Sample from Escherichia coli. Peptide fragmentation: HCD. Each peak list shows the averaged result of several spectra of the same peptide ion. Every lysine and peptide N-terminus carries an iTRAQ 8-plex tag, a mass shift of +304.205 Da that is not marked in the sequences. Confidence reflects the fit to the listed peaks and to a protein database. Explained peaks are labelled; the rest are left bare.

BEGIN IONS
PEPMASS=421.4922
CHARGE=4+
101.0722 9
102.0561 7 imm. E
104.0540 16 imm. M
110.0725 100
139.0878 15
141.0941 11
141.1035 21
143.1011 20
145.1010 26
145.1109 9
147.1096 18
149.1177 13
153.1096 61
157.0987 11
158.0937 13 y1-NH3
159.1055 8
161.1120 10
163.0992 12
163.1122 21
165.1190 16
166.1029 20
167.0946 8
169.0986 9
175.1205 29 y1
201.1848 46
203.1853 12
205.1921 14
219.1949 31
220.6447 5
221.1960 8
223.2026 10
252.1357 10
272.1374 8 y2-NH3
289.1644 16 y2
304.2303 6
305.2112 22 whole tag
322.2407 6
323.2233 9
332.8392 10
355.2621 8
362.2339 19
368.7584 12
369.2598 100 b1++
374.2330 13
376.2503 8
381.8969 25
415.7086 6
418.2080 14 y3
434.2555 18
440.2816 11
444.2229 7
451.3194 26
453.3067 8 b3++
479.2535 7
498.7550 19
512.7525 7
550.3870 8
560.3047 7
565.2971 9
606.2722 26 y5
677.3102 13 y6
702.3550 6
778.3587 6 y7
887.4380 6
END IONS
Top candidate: KPATAGMENR
Match probability: 99%
Mods: only the fixed ones; Molecular formula: C57[13C]14H123N21[15N]2O21S; Intensity explained: 25%; Cleavages seen: 7 of 9; From protein: Cytosol non-specific dipeptidase (pepD, P15288); Protein's organism: Escherichia coli; Residues whose order the peaks leave open: P2-A3, G6-M7